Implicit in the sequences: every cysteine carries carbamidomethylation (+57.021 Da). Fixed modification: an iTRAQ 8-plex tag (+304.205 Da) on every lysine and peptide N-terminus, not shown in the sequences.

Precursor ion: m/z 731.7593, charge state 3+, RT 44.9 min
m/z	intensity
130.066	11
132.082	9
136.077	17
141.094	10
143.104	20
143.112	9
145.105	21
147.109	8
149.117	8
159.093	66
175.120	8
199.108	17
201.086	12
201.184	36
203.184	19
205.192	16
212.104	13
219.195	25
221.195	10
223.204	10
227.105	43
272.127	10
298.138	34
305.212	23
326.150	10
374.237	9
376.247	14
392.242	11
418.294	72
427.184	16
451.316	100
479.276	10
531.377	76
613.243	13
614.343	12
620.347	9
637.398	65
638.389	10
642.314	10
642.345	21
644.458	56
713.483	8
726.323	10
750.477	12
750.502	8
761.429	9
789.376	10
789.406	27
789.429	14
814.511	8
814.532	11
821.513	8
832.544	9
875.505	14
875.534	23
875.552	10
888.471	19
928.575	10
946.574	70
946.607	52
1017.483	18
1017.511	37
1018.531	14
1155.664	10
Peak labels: 159.09 [imm W]; 201.09 [int(EA)]; 298.14 [int(PEA)]; 305.21 [cleaved tag]; 418.29 [b1]; 451.32 [y1]; 531.38 [b2]; 637.40 [y2]; 644.46 [b3]; 713.48 [b4-18]; 750.48 [y3]; 814.53 [b5-18]; 821.51 [y4]; 832.54 [b5]; 928.58 [b6-18]; 946.57 [b6]; 1155.66 [b8-17]
Call: LILSTNPEAEALWK
Certainty: 0.99
PTMs: only the fixed ones; Monoisotopic mass: 2192.2666 Da; Error: -4.8 ppm; Backbone bonds with an ion: 9 of 13; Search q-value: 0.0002; From protein: Galectin-3-binding protein (LGALS3BP, A0ABI7Y9R3); Taxon: Felis catus; Order not shown by the fragments: S4-T5, P7-E10

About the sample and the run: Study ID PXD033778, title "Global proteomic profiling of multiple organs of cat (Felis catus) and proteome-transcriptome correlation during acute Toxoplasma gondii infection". Sample from Felis catus. Experimental condition: time: 7 days post-infection. Peptides were produced with trypsin as the protease. Data were collected on TripleTOF 5600.